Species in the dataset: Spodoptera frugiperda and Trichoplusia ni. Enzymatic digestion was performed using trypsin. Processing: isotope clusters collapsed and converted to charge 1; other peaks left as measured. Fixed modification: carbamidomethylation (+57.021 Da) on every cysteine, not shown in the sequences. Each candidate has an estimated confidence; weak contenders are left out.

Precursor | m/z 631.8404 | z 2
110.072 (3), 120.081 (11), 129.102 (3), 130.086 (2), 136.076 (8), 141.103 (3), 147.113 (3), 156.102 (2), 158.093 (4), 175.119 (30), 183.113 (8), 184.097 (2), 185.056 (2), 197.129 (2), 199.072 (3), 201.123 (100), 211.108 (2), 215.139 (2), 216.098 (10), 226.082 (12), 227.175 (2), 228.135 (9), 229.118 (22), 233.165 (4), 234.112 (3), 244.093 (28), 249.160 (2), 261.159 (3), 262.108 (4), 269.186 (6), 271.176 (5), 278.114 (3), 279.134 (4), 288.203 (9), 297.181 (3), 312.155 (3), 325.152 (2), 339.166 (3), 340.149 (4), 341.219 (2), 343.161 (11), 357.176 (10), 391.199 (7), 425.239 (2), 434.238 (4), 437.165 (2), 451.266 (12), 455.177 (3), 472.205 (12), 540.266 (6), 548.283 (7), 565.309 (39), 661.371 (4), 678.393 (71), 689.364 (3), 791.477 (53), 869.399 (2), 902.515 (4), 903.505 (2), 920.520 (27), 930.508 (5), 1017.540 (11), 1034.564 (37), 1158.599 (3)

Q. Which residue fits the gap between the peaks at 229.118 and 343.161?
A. The gap equals 114.043 and corresponds to asparagine (N), which has a residue mass of 114.043.

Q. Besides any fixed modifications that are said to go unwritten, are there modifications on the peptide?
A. None.

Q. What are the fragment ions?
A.
ion	m/z
y1 +R	175.12
y2 +L	288.20
y3 +Y	451.27
y4 +N	565.31
y5 +L	678.39
y6 +L	791.48
y7 +E	920.52
y8 +N	1034.56
b2 +DL	229.12
b3 +N	343.16
b4 +E	472.21
y1-NH3	158.09
y2-NH3	271.18
y3-NH3	434.24
y4-NH3	548.28
y5-NH3	661.37
y7-H2O	902.52
y8-NH3	1017.54
b2-H2O	211.11
b3-H2O	325.15
b4-NH3	455.18
a2	201.12
internal NE-CO	216.10
internal NE-H2O	226.08
internal LL	227.18
internal LN	228.14
internal NE	244.09
internal NY	278.11
internal LNE-H2O	339.17
internal LLN	341.22
internal LNE	357.18
internal LNY	391.20
immonium Y	136.08

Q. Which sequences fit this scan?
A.
1. DLNELLNYLR (0.99)

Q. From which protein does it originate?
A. Carboxylic ester hydrolase (A0A5Q0TZ20, Spodoptera frugiperda), residues 271 to 280; number of other genes with the same peptide: 2.